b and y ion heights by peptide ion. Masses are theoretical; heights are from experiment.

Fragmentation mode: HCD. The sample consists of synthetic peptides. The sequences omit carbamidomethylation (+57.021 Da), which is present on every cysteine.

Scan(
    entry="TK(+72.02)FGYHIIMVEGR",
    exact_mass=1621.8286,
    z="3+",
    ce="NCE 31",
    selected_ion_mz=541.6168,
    ms2=[(704.376,10000,"y6"),(591.292,6592,"y5"),(661.340,6211,"y11²⁺"),(817.460,4524,"y7"),(232.140,3650,"y2"),(302.171,3650,"b2"),(403.695,3108,"b6²⁺"),(460.251,3003,"y4"),(477.763,2217,"y8²⁺"),(175.119,1536,"y1"),(587.805,1417,"y10²⁺"),(806.383,1245,"b6"),(669.324,1060,"b5"),(361.183,1021,"y3"),(954.519,901,"y8"),(559.295,660,"y9²⁺"),(761.398,620,"y12²⁺"),(506.261,531,"b4"),(449.239,436,"b3"),(1174.604,311,"y10"),(516.779,256,"b8²⁺"),(181.095,134,"y3²⁺"),(1163.592,132,"b9"),(296.150,123,"y5²⁺"),(919.467,122,"b7"),(1321.672,94,"y11"),(352.692,88,"y6²⁺"),(230.629,71,"y4²⁺"),(582.299,69,"b9²⁺"),(335.166,52,"b5²⁺"),(1117.582,52,"y9"),(696.355,50,"b11²⁺"),(631.834,22,"b10²⁺")]
)

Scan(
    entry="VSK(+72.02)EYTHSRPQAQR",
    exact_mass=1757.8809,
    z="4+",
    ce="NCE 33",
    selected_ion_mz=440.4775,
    ms2=[(686.839,10000,"y11²⁺"),(622.318,6001,"y10²⁺"),(540.786,3003,"y9²⁺"),(490.263,2598,"y8²⁺"),(421.733,1573,"y7²⁺"),(599.326,1183,"y5"),(524.934,1176,"y12³⁺"),(175.119,854,"y1"),(553.945,757,"y13³⁺"),(786.898,479,"y12²⁺"),(679.330,259,"b5"),(516.266,226,"b4"),(187.108,219,"b2"),(327.178,218,"y8³⁺"),(415.215,168,"y10³⁺"),(378.217,145,"y6²⁺"),(458.229,134,"y11³⁺"),(374.215,118,"y3")]
)

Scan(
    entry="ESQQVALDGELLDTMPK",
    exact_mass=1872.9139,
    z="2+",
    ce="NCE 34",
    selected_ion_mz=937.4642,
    ms2=[(1302.661,10000,"y12"),(1401.729,9150,"y13"),(643.305,7915,"b6"),(1003.513,7061,"y9"),(244.166,7007,"y2"),(147.113,6304,"y1"),(1118.540,5698,"y10"),(1231.624,4170,"y11"),(817.449,4023,"y7"),(756.389,3374,"b7"),(476.254,3186,"y4"),(473.199,2729,"b4"),(572.267,2554,"b5")]
)